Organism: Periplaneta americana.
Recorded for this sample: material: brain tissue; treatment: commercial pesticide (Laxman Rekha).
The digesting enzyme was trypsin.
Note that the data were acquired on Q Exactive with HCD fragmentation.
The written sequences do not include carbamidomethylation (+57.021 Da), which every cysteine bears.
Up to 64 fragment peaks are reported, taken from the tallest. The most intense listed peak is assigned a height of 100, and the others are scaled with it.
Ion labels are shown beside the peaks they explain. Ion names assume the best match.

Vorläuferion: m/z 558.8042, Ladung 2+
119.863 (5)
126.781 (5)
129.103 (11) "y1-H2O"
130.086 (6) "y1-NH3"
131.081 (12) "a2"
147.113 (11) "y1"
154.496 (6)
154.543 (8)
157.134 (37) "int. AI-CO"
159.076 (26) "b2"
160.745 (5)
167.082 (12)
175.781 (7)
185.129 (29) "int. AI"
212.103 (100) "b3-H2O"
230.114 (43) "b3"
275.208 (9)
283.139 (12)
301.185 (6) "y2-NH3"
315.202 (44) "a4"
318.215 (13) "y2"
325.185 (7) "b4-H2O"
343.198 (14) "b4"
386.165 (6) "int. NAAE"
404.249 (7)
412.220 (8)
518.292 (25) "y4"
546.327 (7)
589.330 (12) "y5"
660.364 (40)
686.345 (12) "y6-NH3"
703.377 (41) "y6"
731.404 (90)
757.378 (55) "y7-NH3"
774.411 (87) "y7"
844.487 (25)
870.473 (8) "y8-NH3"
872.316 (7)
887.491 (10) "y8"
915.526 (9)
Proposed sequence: ASAIANAAEK(carb)K (fairly confident)
Mods: carbamylation on K10
Theoretical neutral mass: 1115.5935 Da
Explained intensity: 70%
Backbone bonds with an ion: 8 of 10
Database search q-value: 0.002
Organism: Periplaneta americana
Precursor neutral mass: 1115.594 Da